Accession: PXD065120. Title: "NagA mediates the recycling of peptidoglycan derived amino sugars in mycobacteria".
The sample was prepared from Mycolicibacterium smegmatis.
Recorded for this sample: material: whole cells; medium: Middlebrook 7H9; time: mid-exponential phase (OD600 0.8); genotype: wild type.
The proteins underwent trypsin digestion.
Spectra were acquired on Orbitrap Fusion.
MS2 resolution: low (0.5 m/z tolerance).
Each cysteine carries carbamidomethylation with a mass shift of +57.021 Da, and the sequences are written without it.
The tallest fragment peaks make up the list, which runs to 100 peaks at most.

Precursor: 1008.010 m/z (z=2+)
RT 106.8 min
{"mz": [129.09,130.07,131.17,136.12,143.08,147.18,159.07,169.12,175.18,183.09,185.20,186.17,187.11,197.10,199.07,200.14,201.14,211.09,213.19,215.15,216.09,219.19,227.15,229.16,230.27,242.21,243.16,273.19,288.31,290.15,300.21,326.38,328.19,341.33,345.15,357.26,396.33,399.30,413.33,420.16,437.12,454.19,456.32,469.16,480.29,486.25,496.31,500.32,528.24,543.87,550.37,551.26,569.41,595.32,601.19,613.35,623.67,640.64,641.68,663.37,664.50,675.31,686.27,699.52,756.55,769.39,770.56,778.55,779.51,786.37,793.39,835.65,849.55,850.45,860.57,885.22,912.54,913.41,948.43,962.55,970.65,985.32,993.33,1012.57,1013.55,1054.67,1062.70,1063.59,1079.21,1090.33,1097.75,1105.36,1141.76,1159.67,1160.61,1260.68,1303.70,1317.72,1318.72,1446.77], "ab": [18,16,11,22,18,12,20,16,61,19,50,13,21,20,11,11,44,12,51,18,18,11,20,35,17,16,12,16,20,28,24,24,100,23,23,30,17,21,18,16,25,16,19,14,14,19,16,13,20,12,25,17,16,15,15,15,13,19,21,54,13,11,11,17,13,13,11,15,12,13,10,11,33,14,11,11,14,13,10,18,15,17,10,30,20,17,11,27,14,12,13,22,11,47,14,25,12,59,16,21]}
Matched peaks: 136.12 is immonium Y | 175.18 is y1 | 185.20 is a2 | 213.19 is b2 | 273.19 is y2-NH3 | 290.15 is y2 | 300.21 is a3 | 328.19 is b3 | 413.33 is a4 | 437.12 is y3 | 550.37 is y4 | 569.41 is b5 | 663.37 is y5 | 664.50 is y5 isotope | 778.55 is y6 | 849.55 is y7 | 850.45 is y7 isotope | 1012.57 is y8 | 1013.55 is y8 isotope | 1159.67 is y9 | 1160.61 is y9 isotope | 1260.68 is y10 | 1317.72 is y11 | 1318.72 is y11 isotope | 1446.77 is y12
Peptide matches:
  IVDLQEGTFYADLIFDR (99%)
PTMs: none
Formula: C93H139N21O29
Theoretical neutral mass: 2014.0048 Da
Bonds covered: 14 of 16
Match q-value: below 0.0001
From protein: BFN domain-containing protein (MSMEG_3645, A0QYG0)
Location: 77-93
Measured neutral mass: 2014.005 Da